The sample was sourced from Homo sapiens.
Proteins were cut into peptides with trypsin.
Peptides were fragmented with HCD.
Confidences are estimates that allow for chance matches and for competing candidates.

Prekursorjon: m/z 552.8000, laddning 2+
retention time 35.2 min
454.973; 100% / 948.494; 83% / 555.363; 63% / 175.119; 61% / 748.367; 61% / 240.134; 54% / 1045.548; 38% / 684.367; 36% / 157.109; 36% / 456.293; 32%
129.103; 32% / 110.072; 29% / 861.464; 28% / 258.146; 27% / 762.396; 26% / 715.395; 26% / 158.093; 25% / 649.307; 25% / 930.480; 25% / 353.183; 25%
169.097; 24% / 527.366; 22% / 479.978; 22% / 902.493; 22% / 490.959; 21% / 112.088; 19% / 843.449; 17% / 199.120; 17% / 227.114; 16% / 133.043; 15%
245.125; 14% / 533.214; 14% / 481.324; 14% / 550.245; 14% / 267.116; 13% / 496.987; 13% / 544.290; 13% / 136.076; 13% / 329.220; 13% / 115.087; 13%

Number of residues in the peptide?
9 residues long.

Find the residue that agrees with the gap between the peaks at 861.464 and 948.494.
The interval measures 87.030 and matches serine (S), residue mass 87.032.

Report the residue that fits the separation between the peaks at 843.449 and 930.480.
Between the peaks lies a gap of 87.031, matching serine (S), for which the residue mass is 87.032.

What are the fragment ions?
y1 = 175.119; y4 = 550.245; y5 = 649.307; y6 = 762.396; y7 = 861.464; y8 = 948.494; b4 = 456.293; b5 = 555.363; b6 = 715.395; b7 = 843.449; b8 = 930.480; y1-H2O = 157.109; y1-NH3 = 158.093; y2-NH3 = 245.125; y4-NH3 = 533.214; b2-NH3 = 227.114; a5 = 527.366; a8 = 902.493; p-NH3²⁺ = 544.290; R-NH3 immonium = 112.088; C(cam) immonium = 133.043

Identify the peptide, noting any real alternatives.
RSVIVC[+57.0215]QSR [99%]

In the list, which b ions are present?
b4, b5, b6, b7 and b8.

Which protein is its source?
Zinc finger and BTB domain-containing protein 21 (ZBTB21, Q9ULJ3), residues 147 to 155.

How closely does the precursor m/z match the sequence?
Expected m/z 552.8008; deviation -1.4 ppm.

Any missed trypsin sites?
1 left uncut: after R1.